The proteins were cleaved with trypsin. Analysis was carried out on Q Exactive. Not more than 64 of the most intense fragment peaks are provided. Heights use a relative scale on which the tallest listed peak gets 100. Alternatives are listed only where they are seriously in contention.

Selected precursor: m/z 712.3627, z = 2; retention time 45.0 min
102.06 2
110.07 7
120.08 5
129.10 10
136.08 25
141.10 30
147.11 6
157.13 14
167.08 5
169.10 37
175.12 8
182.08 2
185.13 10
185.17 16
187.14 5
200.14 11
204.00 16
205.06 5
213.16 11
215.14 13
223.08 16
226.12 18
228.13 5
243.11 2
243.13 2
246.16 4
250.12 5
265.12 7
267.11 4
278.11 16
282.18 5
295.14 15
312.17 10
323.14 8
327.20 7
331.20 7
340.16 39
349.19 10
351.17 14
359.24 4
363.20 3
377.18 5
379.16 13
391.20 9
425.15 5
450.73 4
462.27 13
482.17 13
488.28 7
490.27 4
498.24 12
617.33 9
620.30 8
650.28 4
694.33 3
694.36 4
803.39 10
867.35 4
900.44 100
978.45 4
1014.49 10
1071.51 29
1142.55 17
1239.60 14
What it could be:
  LAPAGNPGEEELAR	99%
Chemical formula: C60H98N18O22; Theoretical neutral mass: 1422.7103 Da; Precursor error: +0.4 ppm; Explained intensity: 43%; Backbone bonds with an ion: 11 of 13; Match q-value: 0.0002
Peak labels:
102.06 2 immonium E
110.07 7 unassigned
120.08 5 unassigned
129.10 10 unassigned
136.08 25 unassigned
141.10 30 unassigned
147.11 6 unassigned
157.13 14 a2
167.08 5 unassigned
169.10 37 unassigned
175.12 8 y1
182.08 2 unassigned
185.13 10 b2
185.17 16 unassigned
187.14 5 unassigned
200.14 11 unassigned
204.00 16 unassigned
205.06 5 unassigned
213.16 11 unassigned
215.14 13 unassigned
223.08 16 unassigned
226.12 18 internal PAG
228.13 5 unassigned
243.11 2 internal AGN
243.13 2 unassigned
246.16 4 y2
250.12 5 unassigned
265.12 7 unassigned
267.11 4 unassigned
278.11 16 unassigned
282.18 5 b3
295.14 15 unassigned
312.17 10 unassigned
323.14 8 unassigned
327.20 7 unassigned
331.20 7 unassigned
340.16 39 internal PAGN
349.19 10 unassigned
351.17 14 unassigned
359.24 4 y3
363.20 3 unassigned
377.18 5 unassigned
379.16 13 unassigned
391.20 9 unassigned
425.15 5 unassigned
450.73 4 y8(2+)
462.27 13 unassigned
482.17 13 unassigned
488.28 7 y4
490.27 4 unassigned
498.24 12 unassigned
617.33 9 y5
620.30 8 y12(2+)
650.28 4 unassigned
694.33 3 unassigned
694.36 4 unassigned
803.39 10 y7
867.35 4 unassigned
900.44 100 y8
978.45 4 unassigned
1014.49 10 y9
1071.51 29 y10
1142.55 17 y11
1239.60 14 y12